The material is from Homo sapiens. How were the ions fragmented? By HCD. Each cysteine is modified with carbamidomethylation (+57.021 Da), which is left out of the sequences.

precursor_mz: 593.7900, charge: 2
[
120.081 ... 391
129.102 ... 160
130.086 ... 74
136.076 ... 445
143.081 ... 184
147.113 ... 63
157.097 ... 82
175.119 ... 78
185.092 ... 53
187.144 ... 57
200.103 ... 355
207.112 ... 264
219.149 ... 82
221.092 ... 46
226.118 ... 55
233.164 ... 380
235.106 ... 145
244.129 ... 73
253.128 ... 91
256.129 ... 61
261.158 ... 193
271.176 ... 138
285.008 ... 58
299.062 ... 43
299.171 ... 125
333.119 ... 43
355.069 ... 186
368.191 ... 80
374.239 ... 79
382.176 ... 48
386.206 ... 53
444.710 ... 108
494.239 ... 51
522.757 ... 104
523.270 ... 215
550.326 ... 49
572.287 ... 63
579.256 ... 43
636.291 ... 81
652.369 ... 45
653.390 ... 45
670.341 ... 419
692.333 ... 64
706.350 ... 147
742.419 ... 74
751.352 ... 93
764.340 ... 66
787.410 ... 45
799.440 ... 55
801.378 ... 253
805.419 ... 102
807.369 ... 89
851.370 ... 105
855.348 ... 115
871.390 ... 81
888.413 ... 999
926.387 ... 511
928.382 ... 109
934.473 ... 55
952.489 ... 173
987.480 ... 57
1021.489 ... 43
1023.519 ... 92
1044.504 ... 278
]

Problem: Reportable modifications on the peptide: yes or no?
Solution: Yes, specifically carbamylation on the N-terminus.

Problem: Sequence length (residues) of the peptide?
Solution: Residues: 10.

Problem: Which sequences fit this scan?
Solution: [Carbamyl]-VGVSMFNRPH
Chance of being right: 90%

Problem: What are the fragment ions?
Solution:
y7	888.413
y5	670.341
imm F	120.081
b2	200.103
y9	1044.504
y6	801.378
y4	523.270
b1	143.081
int GV-CO	129.102
a3	271.176
b3	299.171
y7++	444.710
y9++	522.757
y2	253.128
int GV	157.097
y7-NH3	871.390
b4-H2O	368.191
int GVS	244.129
y8	987.480
int GVS-H2O	226.118
b4	386.206
y8++	494.239

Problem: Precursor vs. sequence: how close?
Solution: From the calculated m/z, 593.7929, an error of -4.9 ppm follows.

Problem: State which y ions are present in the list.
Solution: y2, y4, y5, y6, y7, y8 and y9.

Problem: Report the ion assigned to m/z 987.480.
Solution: It is y8 at m/z 987.480: the last 8 residues (VSMFNRPH), charge 1+.

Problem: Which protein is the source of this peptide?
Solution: Transmembrane protein 14C (TMEM14C, Q9P0S9), residues 103 to 112.